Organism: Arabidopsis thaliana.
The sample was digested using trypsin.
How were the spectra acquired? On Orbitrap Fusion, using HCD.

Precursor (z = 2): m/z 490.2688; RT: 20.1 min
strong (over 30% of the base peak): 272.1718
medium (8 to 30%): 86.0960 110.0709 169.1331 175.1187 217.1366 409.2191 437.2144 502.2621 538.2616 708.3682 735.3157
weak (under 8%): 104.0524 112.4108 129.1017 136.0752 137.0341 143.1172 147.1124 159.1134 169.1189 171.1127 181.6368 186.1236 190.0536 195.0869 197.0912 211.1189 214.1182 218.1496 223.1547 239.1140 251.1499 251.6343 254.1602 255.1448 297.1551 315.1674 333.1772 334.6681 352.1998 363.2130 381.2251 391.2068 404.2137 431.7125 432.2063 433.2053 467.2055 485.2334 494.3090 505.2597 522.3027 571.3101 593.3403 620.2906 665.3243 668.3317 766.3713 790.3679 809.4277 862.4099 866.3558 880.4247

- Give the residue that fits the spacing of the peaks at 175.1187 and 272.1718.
  The step is 97.0531; proline (P) has residue mass 97.0528 and matches it.

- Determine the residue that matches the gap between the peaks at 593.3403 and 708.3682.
  For a gap of 115.0279, the match is aspartate (D), with residue mass 115.0269.

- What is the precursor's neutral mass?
  Taking the proton mass 1.00728 off the m/z and then multiplying by 2 gives 978.523 Da.

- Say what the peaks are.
  y1 +R (175.1187), y2 +P (272.1718), y7 (809.4277), b2 +AV (171.1127), b4 +TH (409.2191), b5 +I (522.3027), b6 +A (593.3403), b7 +D (708.3682), y2-18 (254.1602), y2-17 (255.1448), b4-18 (391.2068), a2 (143.1172), a4 (381.2251), a5 (494.3090), int(TH-28) (211.1189), int(HI-28) (223.1547), int(TH) (239.1140), int(HI) (251.1499), int(THI) (352.1998), int(HIAD) (437.2144), L/I immonium (86.0960), H immonium (110.0709)

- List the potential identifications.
  AVTHIADPR
Chance of being right: 99%
Also possible: n/a